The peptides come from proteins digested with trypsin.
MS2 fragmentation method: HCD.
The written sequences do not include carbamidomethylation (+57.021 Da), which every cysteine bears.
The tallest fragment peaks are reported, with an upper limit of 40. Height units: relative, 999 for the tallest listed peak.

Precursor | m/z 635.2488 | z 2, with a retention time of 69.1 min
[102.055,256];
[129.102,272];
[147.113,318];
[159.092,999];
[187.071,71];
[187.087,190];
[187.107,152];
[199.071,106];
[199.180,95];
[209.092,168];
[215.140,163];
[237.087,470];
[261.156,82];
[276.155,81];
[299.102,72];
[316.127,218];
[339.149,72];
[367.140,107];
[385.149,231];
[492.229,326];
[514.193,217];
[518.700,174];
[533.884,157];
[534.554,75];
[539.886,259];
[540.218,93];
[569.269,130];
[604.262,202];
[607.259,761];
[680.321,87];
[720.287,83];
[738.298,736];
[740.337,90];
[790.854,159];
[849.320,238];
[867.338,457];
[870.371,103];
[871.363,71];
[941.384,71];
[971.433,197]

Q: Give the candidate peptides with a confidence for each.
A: ESWEMN(+0.98)SEEK
Confidence: 99%

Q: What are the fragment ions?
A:
  102.055 a1
  129.102 y1-H2O
  147.113 y1
  159.092 imm W
  199.071 b2-H2O
  276.155 y2
  316.127 internal WE
  385.149 b3-H2O
  492.229 y4
  514.193 b4-H2O
  518.700 y8-NH3++
  607.259 y5
  720.287 y6-H2O
  738.298 y6
  867.338 y7